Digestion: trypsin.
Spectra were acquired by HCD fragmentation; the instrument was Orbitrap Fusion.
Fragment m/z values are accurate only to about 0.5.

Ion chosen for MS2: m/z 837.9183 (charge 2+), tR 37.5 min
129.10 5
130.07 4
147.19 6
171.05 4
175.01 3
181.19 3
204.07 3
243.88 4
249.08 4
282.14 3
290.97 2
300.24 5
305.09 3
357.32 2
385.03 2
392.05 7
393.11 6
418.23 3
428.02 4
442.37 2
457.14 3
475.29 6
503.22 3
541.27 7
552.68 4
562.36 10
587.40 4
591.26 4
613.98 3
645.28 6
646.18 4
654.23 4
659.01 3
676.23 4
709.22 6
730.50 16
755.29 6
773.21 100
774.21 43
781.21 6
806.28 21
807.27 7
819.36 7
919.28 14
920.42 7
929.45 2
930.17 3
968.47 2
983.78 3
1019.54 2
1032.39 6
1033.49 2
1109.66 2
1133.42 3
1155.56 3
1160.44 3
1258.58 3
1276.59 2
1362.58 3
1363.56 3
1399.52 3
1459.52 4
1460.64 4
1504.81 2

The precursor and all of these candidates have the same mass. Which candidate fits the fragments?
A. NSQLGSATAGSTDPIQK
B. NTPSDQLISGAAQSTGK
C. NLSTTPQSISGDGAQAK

NTPSDQLISGAAQSTGK, labeled B.

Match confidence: 0.99
Ion assignments:
- 129.10: y1-H2O
- 147.19: y1
- 204.07: y2
- 305.09: y3
- 392.05: y4
- 503.22: y5-NH3
- 591.26: y6
- 645.28: y7-NH3
- 730.50: y15++
- 806.28: y9
- 807.27: y9 isotope
- 919.28: y10
- 920.42: y10 isotope
- 1032.39: y11
- 1033.49: y11 isotope
- 1155.56: b12
- 1160.44: y12
- 1258.58: y13-NH3
- 1362.58: y14
- 1459.52: y15
- 1460.64: y15 isotope